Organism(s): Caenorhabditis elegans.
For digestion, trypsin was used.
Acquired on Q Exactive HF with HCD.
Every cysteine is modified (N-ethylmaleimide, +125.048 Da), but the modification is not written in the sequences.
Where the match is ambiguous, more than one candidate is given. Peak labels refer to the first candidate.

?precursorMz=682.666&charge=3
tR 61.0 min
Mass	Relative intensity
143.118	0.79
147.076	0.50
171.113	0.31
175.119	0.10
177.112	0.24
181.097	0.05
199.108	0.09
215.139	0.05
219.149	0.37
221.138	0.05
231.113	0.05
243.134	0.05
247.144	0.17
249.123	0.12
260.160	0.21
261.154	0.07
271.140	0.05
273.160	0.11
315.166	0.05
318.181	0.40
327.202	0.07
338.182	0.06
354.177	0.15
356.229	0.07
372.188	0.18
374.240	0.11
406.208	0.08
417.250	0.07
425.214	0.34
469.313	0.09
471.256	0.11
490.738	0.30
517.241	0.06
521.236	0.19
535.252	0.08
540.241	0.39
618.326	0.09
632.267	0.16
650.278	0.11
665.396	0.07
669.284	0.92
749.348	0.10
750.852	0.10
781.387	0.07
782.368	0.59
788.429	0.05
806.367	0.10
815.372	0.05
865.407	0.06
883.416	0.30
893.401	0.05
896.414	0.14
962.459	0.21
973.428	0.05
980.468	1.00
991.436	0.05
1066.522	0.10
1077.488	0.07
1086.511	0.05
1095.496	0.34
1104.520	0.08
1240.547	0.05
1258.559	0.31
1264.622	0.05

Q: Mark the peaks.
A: 175.12 = y1, 338.18 = y2, 425.21 = y3, 540.24 = y4, 669.28 = y5, 782.37 = y6, 883.42 = y7, 980.47 = y8, 490.74 = y8++, 1095.50 = y9, 1258.56 = y10, 750.85 = y11++, 815.37 = y12++, 171.11 = b2, 318.18 = b3, 417.25 = b4, 788.43 = b6, 1066.52 = b8, 1264.62 = b10, 865.41 = y7-H2O, 962.46 = y8-H2O, 1077.49 = y9-H2O, 1240.55 = y10-H2O, 806.37 = y12-H2O++, 143.12 = a2, 181.10 = int PT-H2O, 199.11 = int PT, 215.14 = int TI, 219.15 = int FV-CO, 243.13 = int IE, 247.14 = int FV, 354.18 = int EK[+114.0429]-H2O, 372.19 = int EK[+114.0429], 406.21 = int K[+114.0429]Y, 471.26 = int VEK[+114.0429], 517.24 = int EK[+114.0429]Y-H2O, 521.24 = int K[+114.0429]YD, 535.25 = int EK[+114.0429]Y, 618.33 = int FVEK[+114.0429], 650.28 = int EK[+114.0429]YD

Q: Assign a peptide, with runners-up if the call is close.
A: GIFVEK[+114.0429]YDPTIEDSYR 0.99